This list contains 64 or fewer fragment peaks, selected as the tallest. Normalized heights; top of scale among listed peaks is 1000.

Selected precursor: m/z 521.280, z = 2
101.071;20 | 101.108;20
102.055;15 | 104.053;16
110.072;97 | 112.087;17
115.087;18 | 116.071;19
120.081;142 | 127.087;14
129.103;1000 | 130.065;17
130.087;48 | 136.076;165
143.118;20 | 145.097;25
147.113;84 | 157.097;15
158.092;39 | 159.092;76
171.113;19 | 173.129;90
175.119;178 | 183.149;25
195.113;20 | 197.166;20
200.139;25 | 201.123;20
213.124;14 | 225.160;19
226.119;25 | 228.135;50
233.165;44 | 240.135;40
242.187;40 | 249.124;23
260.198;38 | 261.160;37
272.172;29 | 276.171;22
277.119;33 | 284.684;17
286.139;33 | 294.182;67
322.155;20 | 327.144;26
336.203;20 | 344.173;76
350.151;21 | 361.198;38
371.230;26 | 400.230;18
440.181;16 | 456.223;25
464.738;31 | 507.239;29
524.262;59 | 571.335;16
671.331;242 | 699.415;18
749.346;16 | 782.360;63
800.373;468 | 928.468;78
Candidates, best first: {"IKEFYWR": 0.99}
Cleavages seen: 6 of 6
Source protein: Fatty acid synthase subunit beta (cel-2, V5IMJ4)
Position in protein: 1285-1291
Species: Neurospora crassa
Neutral mass: 1040.545 Da
Labelled peaks: y1 175.119; y2 361.198; y3 524.262; y4 671.331; y5 800.373; y6 928.468; y6++ 464.738; b2 242.187; b3 371.230; y1-NH3 158.092; y2-NH3 344.173; y3-NH3 507.239; y5-H2O 782.360; y6-NH3++ 456.223; b2-NH3 225.160; EF-CO internal 249.124; EF internal 277.119; YW-CO internal 322.155; YW internal 350.151; EFY internal 440.181; imm. K 101.108; imm. E 102.055; imm. R-NH3 112.087; imm. F 120.081; imm. Y 136.076; imm. W 159.092

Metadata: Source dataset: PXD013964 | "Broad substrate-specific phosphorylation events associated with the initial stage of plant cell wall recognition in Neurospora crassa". Taxonomy: Neurospora crassa. Conditions of this sample: strain: FGSC 2489; genotype: wild type; medium: Vogel's salts, pre-grown on 2% sucrose; treatment: D-galacturonic acid + L-rhamnose; dose: 1 mM each; time: 2 minute. The digestion used trypsin. Data were collected on Q Exactive.